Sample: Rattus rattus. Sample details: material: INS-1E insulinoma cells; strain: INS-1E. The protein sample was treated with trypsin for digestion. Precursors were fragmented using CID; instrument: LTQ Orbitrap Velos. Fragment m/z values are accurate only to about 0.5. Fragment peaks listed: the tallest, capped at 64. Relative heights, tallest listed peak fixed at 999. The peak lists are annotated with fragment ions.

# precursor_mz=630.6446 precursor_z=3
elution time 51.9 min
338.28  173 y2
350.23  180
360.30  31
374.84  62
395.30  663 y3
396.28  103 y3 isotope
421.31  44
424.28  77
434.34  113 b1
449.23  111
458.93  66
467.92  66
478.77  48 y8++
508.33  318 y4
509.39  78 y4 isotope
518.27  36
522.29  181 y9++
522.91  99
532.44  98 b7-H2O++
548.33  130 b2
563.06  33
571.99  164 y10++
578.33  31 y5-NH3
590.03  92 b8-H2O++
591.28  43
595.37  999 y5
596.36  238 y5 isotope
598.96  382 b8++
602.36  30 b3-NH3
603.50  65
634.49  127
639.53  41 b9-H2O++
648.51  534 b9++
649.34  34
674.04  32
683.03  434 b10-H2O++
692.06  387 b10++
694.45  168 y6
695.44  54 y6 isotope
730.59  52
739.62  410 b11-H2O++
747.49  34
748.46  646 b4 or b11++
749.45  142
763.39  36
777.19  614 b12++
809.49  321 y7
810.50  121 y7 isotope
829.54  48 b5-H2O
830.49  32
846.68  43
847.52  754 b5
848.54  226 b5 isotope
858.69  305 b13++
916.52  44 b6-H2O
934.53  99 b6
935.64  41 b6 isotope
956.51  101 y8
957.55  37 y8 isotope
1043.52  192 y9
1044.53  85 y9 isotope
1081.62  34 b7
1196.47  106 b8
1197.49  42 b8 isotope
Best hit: (itraq8)-ENAEVSM(ox)DVSLGYR
Match probability: 99%
Elemental formula: C72[13C]7H128N21[15N]O29S
Error: -1.3 ppm
Bond coverage: 12 of 13
Measured neutral mass: 1888.912 Da
Residues the ladder does not order: A3-E4